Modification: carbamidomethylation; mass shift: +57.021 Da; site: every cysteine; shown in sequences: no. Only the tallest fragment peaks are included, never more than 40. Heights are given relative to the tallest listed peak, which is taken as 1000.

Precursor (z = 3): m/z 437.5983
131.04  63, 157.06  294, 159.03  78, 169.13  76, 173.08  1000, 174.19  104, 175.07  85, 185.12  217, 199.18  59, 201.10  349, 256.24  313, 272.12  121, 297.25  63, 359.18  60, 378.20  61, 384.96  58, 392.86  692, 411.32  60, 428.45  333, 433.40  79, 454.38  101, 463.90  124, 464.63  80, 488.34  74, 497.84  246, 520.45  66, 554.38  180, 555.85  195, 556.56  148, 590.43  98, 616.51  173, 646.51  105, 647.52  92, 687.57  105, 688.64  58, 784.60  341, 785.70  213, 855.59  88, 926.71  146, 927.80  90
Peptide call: SLAIAAPAKEALR
Conf.: high
Modifications: none
Elemental formula: C58H103N17O17
Theoretical neutral mass: 1309.7718 Da
Intensity explained: 44%
Cleavages seen: 8 of 12
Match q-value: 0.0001
Fragment assignments: b2 at 201.10 | y7++ at 392.86 | y8++ at 428.45 | y9++ at 463.90 | y4 at 488.34 | y10++ at 520.45 | y11++ at 555.85 | y5 at 616.51 | y6 at 687.57 | y6 M+1 at 688.64 | y7 at 784.60 | y7 M+1 at 785.70 | y8 at 855.59 | y9 at 926.71 | y9 M+1 at 927.80

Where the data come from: Organism(s): Methylorubrum extorquens PA1. The sample: strain: PA1; material: bacterial cells. enzyme=trypsin. Fragmentation by HCD; spectra measured on Orbitrap Fusion. Fragment m/z values are accurate only to about 0.5.